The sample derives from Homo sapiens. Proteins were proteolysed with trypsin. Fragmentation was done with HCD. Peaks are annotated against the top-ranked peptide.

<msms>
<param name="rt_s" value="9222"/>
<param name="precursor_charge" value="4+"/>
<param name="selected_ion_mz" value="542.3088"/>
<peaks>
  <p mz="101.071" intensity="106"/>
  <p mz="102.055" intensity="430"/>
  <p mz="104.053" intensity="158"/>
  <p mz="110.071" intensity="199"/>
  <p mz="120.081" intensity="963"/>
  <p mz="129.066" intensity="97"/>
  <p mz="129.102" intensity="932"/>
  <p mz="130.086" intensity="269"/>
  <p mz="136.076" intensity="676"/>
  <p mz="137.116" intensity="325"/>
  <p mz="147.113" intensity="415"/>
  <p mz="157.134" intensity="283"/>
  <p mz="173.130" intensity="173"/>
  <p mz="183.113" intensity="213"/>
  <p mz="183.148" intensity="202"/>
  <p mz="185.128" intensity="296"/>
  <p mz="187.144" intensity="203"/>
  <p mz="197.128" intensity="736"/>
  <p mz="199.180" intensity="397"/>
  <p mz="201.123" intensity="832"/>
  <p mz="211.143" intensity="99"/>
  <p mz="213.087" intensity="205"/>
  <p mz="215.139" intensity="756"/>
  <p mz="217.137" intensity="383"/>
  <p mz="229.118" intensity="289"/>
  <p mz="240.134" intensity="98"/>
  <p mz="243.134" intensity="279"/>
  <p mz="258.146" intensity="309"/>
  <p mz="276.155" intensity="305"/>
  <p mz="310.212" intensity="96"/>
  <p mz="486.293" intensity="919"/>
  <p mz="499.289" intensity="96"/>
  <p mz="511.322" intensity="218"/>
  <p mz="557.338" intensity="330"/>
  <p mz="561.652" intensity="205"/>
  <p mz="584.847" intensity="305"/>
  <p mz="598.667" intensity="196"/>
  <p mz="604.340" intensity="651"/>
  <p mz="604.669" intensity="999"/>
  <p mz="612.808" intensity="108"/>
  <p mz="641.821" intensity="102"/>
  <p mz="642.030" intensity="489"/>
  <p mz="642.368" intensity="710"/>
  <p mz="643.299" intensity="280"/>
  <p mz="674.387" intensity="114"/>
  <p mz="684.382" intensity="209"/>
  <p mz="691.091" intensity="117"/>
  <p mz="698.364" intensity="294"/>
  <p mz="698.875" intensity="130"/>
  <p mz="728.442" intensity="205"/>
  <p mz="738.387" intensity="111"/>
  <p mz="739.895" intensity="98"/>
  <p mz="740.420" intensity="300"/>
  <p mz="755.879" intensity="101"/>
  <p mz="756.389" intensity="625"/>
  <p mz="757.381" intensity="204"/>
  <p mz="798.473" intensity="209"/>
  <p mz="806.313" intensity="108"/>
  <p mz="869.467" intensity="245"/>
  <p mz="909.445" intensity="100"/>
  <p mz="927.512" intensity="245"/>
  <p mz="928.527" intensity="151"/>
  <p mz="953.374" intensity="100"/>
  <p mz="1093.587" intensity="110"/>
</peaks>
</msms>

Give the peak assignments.
y15+++ 13C (604.67), y1-H2O (129.10), y4 (486.29), a2 (215.14), y11++ (642.37), y15+++ (604.34), y16+++ (642.03), a1 (102.06), y1 (147.11), y2-H2O (258.15), y2 (276.16), y10++ (584.85), y12-NH3++ (698.36), b2 (243.13), y1-NH3 (130.09), y8 (927.51), y7 (798.47), b9-H2O (1093.59), immonium Q (101.07), b12-H2O++ (739.90), LKEQ internal (499.29)

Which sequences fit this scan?
* ELIERLEDLKEQLAPLEK - 99%